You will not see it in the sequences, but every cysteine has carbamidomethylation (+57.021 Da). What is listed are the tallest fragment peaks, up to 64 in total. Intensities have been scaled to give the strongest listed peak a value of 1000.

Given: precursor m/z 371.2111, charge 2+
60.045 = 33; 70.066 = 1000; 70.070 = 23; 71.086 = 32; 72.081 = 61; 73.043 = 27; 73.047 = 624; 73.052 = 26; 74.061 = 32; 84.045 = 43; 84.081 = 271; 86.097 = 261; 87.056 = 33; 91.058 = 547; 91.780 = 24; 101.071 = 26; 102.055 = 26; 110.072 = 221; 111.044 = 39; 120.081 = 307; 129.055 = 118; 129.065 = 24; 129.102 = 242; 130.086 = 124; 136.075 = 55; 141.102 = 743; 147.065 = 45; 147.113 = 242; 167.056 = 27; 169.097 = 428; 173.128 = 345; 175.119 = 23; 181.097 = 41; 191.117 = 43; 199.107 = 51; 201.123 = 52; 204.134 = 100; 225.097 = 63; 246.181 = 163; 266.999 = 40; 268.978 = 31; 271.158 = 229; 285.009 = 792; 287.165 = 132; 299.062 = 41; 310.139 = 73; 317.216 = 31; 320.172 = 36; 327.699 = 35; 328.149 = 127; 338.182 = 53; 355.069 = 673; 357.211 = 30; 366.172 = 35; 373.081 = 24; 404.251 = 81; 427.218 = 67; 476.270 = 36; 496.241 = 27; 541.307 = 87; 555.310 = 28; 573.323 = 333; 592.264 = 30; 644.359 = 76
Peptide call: PAPTEVK (strong)
Modifications: none; Calculated monoisotopic mass: 740.4069 Da; Bond coverage: 5 of 6; Source protein: Neural cell adhesion molecule 1 (Ncam1, P13595); Position in protein: 1093-1099; Neutral mass: 740.408 Da; Stretches of unproven order: T4-E5
Matched peaks:
  147.113 y1
  246.181 y2
  476.270 y4
  573.323 y5
  287.165 y5++
  644.359 y6
  169.097 b2
  496.241 b5
  129.102 y1-H2O
  130.086 y1-NH3
  357.211 y3-H2O
  555.310 y5-H2O
  141.102 a2
  310.139 internal PTE-H2O
  328.149 internal PTE
  427.218 internal PTEV
  70.066 imm P
  72.081 imm V
  74.061 imm T
  84.045 imm E-H2O
  84.081 imm K-NH3
  102.055 imm E

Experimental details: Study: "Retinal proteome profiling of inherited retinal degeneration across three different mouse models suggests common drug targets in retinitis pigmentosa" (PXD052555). Organism: Mus musculus. Conditions of this sample: material: retina; genotype: Pde6b rd10 homozygous; health: retinitis pigmentosa model; time: postnatal day 38; setting: dark rearing to postnatal day 28, then cyclic light rearing for 9 days; sex: male. Enzymatic digestion was performed using trypsin. Fragmentation by HCD; spectra measured on Q Exactive.